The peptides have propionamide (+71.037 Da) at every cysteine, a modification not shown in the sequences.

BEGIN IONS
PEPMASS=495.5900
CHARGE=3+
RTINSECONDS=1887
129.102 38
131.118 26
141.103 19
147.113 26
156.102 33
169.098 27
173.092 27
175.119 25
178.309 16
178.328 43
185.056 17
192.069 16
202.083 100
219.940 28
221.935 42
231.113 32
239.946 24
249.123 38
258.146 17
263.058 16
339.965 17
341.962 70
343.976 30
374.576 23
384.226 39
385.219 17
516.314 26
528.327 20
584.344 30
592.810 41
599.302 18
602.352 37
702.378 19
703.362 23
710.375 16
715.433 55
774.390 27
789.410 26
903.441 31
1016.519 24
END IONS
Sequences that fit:
  SNVPALEACPQ(deam)KR | 0.45
Measured neutral mass: 1483.748 Da
Peak labels: y1 +R 175.119, y5 703.362, y6 +A 774.390, y7 +E 903.441, y8 +L 1016.519, y10 2+ +PA 592.810, b2 +SN 202.083, b2-NH3 185.056

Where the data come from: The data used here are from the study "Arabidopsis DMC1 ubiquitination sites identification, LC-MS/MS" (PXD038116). Sample details: organism: Arabidopsis thaliana; material: recombinant DMC1 protein purified from Escherichia coli; treatment: in vitro ubiquitination assay. Proteins were cut into peptides with trypsin. MS/MS acquired on Orbitrap Fusion Lumos.